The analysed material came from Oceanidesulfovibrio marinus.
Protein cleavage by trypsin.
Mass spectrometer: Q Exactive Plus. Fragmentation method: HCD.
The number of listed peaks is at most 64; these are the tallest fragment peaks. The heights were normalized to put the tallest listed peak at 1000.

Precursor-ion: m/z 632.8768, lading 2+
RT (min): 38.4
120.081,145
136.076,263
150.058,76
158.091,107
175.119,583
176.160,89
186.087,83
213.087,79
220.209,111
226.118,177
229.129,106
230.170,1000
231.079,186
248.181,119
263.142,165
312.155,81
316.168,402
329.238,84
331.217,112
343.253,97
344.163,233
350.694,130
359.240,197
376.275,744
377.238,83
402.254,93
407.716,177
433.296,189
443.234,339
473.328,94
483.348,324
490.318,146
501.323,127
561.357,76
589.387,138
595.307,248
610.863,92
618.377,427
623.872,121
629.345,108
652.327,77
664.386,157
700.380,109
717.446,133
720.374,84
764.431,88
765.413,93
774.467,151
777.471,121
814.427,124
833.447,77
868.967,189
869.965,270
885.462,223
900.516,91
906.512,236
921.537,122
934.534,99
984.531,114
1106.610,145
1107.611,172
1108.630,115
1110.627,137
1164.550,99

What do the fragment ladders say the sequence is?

Precursor m/z 632.8768 at 2+ works out to 1263.739 Da neutral mass.

Beginning at water plus a proton (19.018), read the y ions from the C-terminus:
y1 175.119: +156.101 = R
y3 359.240: +184.121 = a gap, perhaps A + L/I
y 764.431: +405.191 = an unassigned stretch
y 934.534: +170.103 = a gap, perhaps A + V, or G + L/I
End of the y ladder to MH+: 330.21 = T with the terminal +229.16

We read the b series from the N-terminus, starting from a proton (1.007):
b1 331.217: +330.210 = T with the terminal +229.16
b2 402.254: +71.037 = A
b3 501.323: +99.069 = V
b4 664.386: +163.063 = Y
b5 777.471: +113.085 = L/I
b6 906.512: +129.041 = E
Delta (MH+ - H2O - last b): 340.22 = an unassigned stretch

These steps get as far as (+229.16)-TAVYLE[184.121 Da]R, leaving the gaps open. L is written for L/I.

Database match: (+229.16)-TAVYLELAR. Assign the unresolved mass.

LA accounts for the 184.121 gap (calc. 184.121).
Peptide mass: 1263.739 Da (calculated).

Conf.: near certain
Fragment annotation: {"y1": 175.119, "y3": 359.240, "y6": 764.431, "y8": 934.534, "b1": 331.217, "b2": 402.254, "b3": 501.323, "b4": 664.386, "b5": 777.471, "b6": 906.512, "y1-NH3": 158.091, "y2-NH3": 229.129, "a3": 473.328, "precursor-H2O 2+": 623.872, "immonium Y": 136.076, "whole tag": 230.170}